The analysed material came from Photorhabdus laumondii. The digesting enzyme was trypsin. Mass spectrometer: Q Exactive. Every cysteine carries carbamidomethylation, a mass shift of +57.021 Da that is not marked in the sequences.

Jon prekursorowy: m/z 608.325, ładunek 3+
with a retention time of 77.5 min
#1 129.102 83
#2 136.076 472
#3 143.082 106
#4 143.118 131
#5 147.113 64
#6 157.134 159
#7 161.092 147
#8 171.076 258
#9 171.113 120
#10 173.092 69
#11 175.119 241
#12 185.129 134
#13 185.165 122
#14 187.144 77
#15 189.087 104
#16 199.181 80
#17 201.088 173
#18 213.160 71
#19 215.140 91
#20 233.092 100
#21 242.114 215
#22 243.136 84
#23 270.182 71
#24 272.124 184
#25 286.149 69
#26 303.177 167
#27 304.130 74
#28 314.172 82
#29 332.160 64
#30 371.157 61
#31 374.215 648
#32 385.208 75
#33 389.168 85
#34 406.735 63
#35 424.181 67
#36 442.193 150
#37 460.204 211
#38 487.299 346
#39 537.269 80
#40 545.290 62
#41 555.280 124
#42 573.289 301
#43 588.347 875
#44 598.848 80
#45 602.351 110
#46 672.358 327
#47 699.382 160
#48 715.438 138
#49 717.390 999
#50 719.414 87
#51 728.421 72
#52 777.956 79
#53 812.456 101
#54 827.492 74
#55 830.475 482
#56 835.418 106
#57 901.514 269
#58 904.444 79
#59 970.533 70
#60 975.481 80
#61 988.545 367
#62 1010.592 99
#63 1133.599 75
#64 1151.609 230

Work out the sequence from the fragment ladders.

From precursor m/z 608.325 and charge 3+, the neutral mass comes to 1821.953 Da.

From a start of water plus a proton (19.018), the y ions read from the C-terminal end:
y1 175.119: +156.101 = R
y2 303.177: +128.058 = Q
y3 374.215: +71.038 = A
y4 487.299: +113.084 = L/I
y5 588.347: +101.048 = T
y6 717.390: +129.043 = E
y7 830.475: +113.085 = L/I
y8 901.514: +71.039 = A
y9 988.545: +87.031 = S
y10 1151.609: +163.064 = Y
From: last y ion; to: whole peptide (MH+); difference: 671.35 = an unread stretch

b ladder from the N-terminus, baseline proton = 1.007:
b2 189.087: +188.080 = tentatively G + M, or S + T, order unknown
b4 389.168: +200.081 = tentatively A + E, order unknown
b5 460.204: +71.036 = A
b6 573.289: +113.085 = L/I
b7 672.358: +99.069 = V
b8 835.418: +163.060 = Y

Sequence with mass gaps: {188.080}{200.081}ALVYSALETLAQR. Any L could be I.

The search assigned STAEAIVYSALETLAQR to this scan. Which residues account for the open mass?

The gap of 188.080 is ST, calculated 188.080.
The gap of 200.081 is AE, calculated 200.080.
Calculated mass 1821.947 Da; observed 1821.953 Da.

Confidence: firm
Fragment annotation: y1 at 175.119, y2 at 303.177, y3 at 374.215, y4 at 487.299, y5 at 588.347, y6 at 717.390, y7 at 830.475, y8 at 901.514, y9 at 988.545, y10 at 1151.609, b2 at 189.087, b4 at 389.168, b5 at 460.204, b6 at 573.289, b7 at 672.358, b8 at 835.418, y2-NH3 at 286.149, y6-H2O at 699.382, y7-H2O at 812.456, y7-H2O²⁺ at 406.735, y9-H2O at 970.533, y10-H2O at 1133.599, b2-H2O at 171.076, b3-H2O at 242.114, b4-H2O at 371.157, b5-H2O at 442.193, b6-H2O at 555.280, b9-H2O at 904.444, b10-H2O at 975.481, a2 at 161.092, a6 at 545.290, AI-CO internal at 157.134, TA internal at 173.092, AI internal at 185.129, IV-CO internal at 185.165, TL-CO internal at 187.144, AE internal at 201.088, IV internal at 213.160, TL internal at 215.140, LE internal at 243.136, AEA internal at 272.124, EAI internal at 314.172, AEAI internal at 385.208, Y immonium at 136.076